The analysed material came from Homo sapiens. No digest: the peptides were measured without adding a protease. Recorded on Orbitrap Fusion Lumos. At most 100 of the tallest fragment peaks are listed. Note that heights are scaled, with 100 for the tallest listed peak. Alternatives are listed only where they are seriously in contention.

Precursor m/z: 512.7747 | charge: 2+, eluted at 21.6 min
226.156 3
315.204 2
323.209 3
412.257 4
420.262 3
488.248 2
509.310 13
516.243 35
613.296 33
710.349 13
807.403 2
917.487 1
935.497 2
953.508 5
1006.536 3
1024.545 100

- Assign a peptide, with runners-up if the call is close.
  RETEPPPKA
Estimated probability: 99%

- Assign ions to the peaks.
  1024.545 -> prec, 516.243 -> b4, 613.296 -> b5, 710.349 -> b6, 509.310 -> y5, 412.257 -> y4, 323.209 -> internal PPK, 226.156 -> internal PK, 420.262 -> internal PPPK, 315.204 -> y3, 488.248 -> a4, 935.497 -> b8, 807.403 -> b7, 917.487 -> b8-H2O

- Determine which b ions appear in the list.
  b4, b5, b6, b7 and b8.

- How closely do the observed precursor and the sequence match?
  Expected m/z 512.7747; deviation -0.1 ppm.